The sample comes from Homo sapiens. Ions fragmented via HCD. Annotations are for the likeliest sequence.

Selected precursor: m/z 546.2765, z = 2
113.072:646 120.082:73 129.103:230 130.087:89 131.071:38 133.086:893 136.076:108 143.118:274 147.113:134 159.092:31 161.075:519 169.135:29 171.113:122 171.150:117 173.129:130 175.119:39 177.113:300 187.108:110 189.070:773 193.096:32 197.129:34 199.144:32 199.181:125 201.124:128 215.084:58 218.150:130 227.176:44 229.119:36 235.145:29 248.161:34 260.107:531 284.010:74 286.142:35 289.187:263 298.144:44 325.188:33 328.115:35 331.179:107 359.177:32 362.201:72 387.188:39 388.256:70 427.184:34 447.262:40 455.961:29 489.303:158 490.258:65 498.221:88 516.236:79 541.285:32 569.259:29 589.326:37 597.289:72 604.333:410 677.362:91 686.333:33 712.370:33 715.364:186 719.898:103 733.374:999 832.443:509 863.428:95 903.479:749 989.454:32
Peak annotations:
* 147.113 = y1 +K
* 218.150 = y2 +A
* 289.187 = y3 +A
* 388.256 = y4 +V
* 489.303 = y5 +T
* 604.333 = y6 +D
* 733.374 = y7 +E
* 832.443 = y8 +V
* 903.479 = y9 +A
* 189.070 = b2 +GM
* 260.107 = b3 +A
* 359.177 = b4 +V
* 129.103 = y1-H2O
* 130.087 = y1-NH3
* 201.124 = y2-NH3
* 715.364 = y7-H2O
* 161.075 = a2
* 331.179 = a4
* 143.118 = int(AV-CO)
* 171.113 = int(AV)
* 229.119 = int(VE)
* 387.188 = int(DTVA)
Top hit: GMAVEDTVAAK
How sure: almost certain, 99%
Modifications: none | Mass error: +5.1 ppm | Protein match: Ketimine reductase mu-crystallin (CRYM, Q14894) | Protein's organism: Homo sapiens | Neutral mass: 1090.538 Da | Residues whose order the peaks leave open: G1-M2